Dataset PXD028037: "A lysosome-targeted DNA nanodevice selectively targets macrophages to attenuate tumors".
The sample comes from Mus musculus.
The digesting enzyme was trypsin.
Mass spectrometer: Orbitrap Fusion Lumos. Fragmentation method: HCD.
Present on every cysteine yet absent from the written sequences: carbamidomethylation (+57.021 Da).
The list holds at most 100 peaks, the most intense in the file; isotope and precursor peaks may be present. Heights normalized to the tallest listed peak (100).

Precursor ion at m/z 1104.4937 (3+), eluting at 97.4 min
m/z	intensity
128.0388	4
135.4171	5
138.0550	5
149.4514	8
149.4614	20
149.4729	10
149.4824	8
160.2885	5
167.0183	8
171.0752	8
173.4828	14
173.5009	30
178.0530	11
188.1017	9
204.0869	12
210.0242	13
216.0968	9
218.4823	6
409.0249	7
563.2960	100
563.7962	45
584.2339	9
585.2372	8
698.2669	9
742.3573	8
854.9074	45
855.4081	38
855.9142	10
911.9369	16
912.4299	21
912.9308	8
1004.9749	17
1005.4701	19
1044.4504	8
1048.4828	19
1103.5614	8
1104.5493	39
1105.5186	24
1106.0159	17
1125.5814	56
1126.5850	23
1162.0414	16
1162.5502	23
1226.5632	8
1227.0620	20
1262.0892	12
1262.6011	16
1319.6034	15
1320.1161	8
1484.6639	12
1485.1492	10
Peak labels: 1125.58 y9, 563.30 y9 2+, 742.36 y12 2+, 854.91 y14 2+, 911.94 y15 2+, 1004.97 y16 2+, 1048.48 y17 2+, 1162.04 y19 2+, 1226.56 y20 2+, 1262.09 y21 2+, 1484.66 y25 2+, 216.10 b2, 188.10 a2, 584.23 internal-PQNED, 563.80 y9 2+ iso1, 855.41 y14 2+ iso1, 855.91 y14 2+ iso2, 1005.47 y16 2+ iso1, 1126.59 y9 iso1, 1162.55 y19 2+ iso1, 1227.06 y20 2+ iso1, 1262.60 y21 2+ iso1
Potential peptides:
* NTQSEDNAELNSWNPQNEDPPRELCTPR: 0.90
Chemical formula: C135H207N43O53S
Theoretical neutral mass: 3310.4545 Da
Error: +1.4 ppm
Explained intensity: 60%
Bond coverage: 11 of 27
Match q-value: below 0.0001
From protein: Leukocyte immunoglobulin-like receptor subfamily B member 4B (Lilrb4b, Q61450)
Position in protein: 276-303
Observed mass: 3310.459 Da
Order taken from the database: N1-T2, S4-N7, L10-N11, P15-Q16, N17-D19, P20-R28